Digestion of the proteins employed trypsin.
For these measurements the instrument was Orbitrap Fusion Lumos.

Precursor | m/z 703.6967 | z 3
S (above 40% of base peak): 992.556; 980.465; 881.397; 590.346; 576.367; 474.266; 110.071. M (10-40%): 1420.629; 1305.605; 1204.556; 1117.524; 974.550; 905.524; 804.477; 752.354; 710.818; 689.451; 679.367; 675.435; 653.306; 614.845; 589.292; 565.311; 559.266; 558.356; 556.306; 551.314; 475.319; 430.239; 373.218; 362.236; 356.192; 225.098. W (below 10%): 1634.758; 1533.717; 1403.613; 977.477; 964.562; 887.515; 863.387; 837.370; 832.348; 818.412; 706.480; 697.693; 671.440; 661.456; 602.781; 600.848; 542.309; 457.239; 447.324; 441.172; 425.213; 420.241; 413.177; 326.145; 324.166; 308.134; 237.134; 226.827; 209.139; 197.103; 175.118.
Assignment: [TMTpro]-GITIN[Deamidated]TSHVEYDTPTR - 0.99
Mods: a TMTpro tag on the N-terminus and deamidation on N5 | Theoretical neutral mass: 2108.0711 Da | Backbone bonds with an ion: 14 of 15 | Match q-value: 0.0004
Ions assigned: 175.118: y1, 373.218: y3, 474.266: y4, 589.292: y5, 752.354: y6, 881.397: y7, 980.465: y8, 1117.524: y9, 559.266: y9++, 1204.556: y10, 602.781: y10++, 1305.605: y11, 653.306: y11++, 1420.629: y12, 710.818: y12++, 1533.717: y13, 1634.758: y14, 362.236: b1, 475.319: b2, 576.367: b3, 689.451: b4, 804.477: b5, 905.524: b6, 992.556: b7, 565.311: b8++, 614.845: b9++, 679.367: b10++, 818.412: b12++, 356.192: y3-NH3, 457.239: y4-NH3, 863.387: y7-H2O, 1403.613: y12-NH3, 558.356: b3-H2O, 671.440: b4-H2O, 887.515: b6-H2O, 974.550: b7-H2O, 556.306: b8-H2O++, 447.324: a2, 661.456: a4, 964.562: a7, 697.693: p-H2O+++, 197.103: int(SH-CO), 209.139: int(HV-CO), 225.098: int(SH), 237.134: int(HV), 308.134: int(TSH-H2O), 324.166: int(SHV), 326.145: int(TSH), 425.213: int(TSHV), 441.172: int(N[Deamidated]TSH), 110.071: imm H